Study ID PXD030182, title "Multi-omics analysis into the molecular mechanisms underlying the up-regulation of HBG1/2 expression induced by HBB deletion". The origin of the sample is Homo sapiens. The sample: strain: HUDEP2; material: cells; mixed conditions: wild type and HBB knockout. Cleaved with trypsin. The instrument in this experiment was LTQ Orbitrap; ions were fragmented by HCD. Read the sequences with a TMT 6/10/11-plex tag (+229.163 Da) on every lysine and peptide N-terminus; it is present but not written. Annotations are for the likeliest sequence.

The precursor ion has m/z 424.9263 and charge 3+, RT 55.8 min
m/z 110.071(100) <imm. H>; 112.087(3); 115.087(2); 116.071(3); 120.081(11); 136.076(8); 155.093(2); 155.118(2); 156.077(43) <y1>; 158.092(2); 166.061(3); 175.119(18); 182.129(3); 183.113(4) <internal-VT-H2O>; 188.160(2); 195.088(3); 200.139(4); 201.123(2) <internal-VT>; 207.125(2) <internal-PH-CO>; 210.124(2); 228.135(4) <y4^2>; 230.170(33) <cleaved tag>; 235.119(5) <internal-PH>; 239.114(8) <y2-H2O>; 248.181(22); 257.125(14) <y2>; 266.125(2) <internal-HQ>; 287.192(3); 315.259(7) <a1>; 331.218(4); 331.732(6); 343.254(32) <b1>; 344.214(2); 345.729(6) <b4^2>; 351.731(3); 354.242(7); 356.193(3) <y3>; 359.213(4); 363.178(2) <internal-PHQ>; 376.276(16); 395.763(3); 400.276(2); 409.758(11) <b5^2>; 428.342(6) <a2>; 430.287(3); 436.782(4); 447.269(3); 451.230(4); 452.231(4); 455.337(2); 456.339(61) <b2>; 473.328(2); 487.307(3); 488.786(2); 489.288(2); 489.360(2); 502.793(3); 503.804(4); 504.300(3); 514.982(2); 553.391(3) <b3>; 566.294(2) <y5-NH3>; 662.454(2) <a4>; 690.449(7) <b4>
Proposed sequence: LIPHQVVTH
Estimated confidence: very high
Precursor error: +1.4 ppm | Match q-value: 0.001 | Species: Homo sapiens | Measured neutral mass: 1271.757 Da | Cleavage: one end was not made by the enzyme | Order not fixed by the main ion series: none